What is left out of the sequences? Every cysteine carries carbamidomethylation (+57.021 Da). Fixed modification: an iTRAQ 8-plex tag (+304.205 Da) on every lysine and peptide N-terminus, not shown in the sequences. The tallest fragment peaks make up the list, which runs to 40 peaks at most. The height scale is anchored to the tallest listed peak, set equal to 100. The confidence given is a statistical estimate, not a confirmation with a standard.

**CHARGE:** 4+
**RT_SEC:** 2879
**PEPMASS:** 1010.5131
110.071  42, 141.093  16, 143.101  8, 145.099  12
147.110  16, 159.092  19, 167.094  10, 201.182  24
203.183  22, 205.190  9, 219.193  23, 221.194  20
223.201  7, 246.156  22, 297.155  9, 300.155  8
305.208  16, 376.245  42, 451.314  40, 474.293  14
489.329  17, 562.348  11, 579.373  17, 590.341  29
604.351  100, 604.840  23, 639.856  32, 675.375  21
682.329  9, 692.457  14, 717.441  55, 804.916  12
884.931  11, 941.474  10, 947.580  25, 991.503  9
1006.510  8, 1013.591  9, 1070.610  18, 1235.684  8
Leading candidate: AIDIPAQGHAASGDCIVSGWGALTEGGSSPSALQK + a sodium ion in place of a proton (+21.982 Da) (site open)
Probability correct: 0.40
Precursor neutral mass: 4038.023 Da
Annotation: y1 = 451.31 | y2 = 579.37 | y3 = 692.46 | y6 = 947.58 | y6^2 = 474.29 | y10 = 1235.68 | b1 = 376.25 | b2 = 489.33 | b3 = 604.35 | b4 = 717.44 | b7 = 1013.59 | b8 = 1070.61 | b10^2 = 639.86 | b11^2 = 675.38 | b14^2 = 804.92 | b15^2 = 884.93 | b16^2 = 941.47 | y2-NH3 = 562.35 | internal-PAQ = 297.16 | H immonium = 110.07 | W immonium = 159.09

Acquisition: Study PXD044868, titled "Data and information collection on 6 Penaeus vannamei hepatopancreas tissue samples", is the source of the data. Species of origin: Penaeus vannamei. Conditions of this sample: material: hepatopancreas; treatment: white spot syndrome virus infection; time: 12 h post infection. Proteins were subjected to digestion with trypsin. For these measurements the instrument was Q Exactive HF.